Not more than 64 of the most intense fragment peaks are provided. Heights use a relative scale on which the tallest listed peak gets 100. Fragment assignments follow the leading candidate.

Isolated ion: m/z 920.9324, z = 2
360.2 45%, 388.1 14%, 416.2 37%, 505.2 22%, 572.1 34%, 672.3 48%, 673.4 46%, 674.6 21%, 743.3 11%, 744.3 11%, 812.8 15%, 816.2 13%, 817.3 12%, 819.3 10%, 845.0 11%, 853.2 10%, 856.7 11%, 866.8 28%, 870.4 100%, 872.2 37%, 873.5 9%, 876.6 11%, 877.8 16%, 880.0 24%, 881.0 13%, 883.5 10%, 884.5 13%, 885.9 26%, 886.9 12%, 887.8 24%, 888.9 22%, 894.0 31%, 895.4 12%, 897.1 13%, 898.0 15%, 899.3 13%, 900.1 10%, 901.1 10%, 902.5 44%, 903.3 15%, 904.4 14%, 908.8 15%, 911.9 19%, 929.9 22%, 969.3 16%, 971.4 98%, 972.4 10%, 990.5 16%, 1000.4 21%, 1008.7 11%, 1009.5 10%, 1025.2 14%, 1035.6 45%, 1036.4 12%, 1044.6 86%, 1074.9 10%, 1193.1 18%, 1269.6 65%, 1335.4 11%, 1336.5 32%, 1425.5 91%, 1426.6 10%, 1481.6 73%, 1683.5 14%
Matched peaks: {"y4": 360.2, "y6 +PD": 572.1, "y10": 872.2, "y11 +V": 971.4, "y16": 1425.5, "b2 +(tmt)-GE": 416.2, "b7": 870.4, "b8 +V": 969.3, "b12": 1269.6, "b14 +PD": 1481.6, "b7-17": 853.2, "a2": 388.1, "p-18^2": 911.9, "y11 13C": 972.4, "y16 13C": 1426.6}
Best hit: (tmt)-GEPGANDVGGGEPDGGAR
Confidence: 90%
Modified residues: a TMT 6/10/11-plex tag on the N-terminus | Chemical formula: C71[13C]4H118N23[15N]O30 | Calculated mass: 1839.8550 Da | Precursor mass error: -2.6 ppm | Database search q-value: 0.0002 | Stretches of unproven order: G1-E2, P3-D7, G9-E12, P13-D14, G15-R18

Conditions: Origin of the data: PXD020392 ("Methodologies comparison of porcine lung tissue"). The sample originates from Sus scrofa domesticus. Conditions of this sample: material: lung tissue; tmt mix: control and hydrogen sulfide inhalation lung samples; fraction: fraction 4. Peptides were generated by digestion with trypsin. Mass spectrometer Orbitrap Fusion Lumos, fragmentation CID. Low-resolution MS/MS; allow 0.5 m/z on fragment masses.